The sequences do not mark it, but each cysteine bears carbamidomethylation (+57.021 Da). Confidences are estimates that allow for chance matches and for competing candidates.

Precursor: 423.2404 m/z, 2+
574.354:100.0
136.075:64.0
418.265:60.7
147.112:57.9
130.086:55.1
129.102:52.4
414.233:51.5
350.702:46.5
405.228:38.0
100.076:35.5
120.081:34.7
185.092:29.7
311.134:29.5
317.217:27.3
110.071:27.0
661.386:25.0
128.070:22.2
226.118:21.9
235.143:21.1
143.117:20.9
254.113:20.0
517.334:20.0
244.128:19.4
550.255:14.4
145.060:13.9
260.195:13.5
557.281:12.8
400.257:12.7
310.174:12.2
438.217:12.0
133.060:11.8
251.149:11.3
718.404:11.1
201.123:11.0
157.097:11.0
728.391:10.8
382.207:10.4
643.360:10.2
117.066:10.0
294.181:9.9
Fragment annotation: 574.354 (y6); 418.265 (y4); 147.112 (y1); 130.086 (y1-NH3); 129.102 (y1-H2O); 414.233 (p-H2O^2); 350.702 (y8-H2O^2); 100.076 (a1); 185.092 (b2); 311.134 (b4-H2O); 317.217 (y3); 661.386 (y7); 128.070 (b1); 254.113 (b3-H2O); 517.334 (y5); 244.128 (a3); 145.060 (int. GS); 260.195 (y2); 400.257 (y4-H2O); 718.404 (y8); 201.123 (y4-NH3^2); 157.097 (a2); 117.066 (int. GS-CO)
What it could be:
1) [+27.9949]-VGSGVTGLK | 0.90
Modifications: formylation on the N-terminus
Calculated mass: 844.4654 Da
Error: +1.0 ppm
Explained intensity: 68%
From protein: Enoyl-[acyl-carrier-protein] reductase, mitochondrial (mecr, Q54YT4)
Position in protein: 90-98
Neutral mass: 844.466 Da

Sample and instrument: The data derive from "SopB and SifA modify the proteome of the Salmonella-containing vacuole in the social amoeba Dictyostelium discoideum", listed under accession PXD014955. The study covers Dictyostelium discoideum and Salmonella enterica subsp. enterica serovar Typhimurium str. 14028S. Sample details: fraction: gel slice 7. The peptides come from proteins digested with trypsin. Which instrument and fragmentation? Q Exactive and HCD.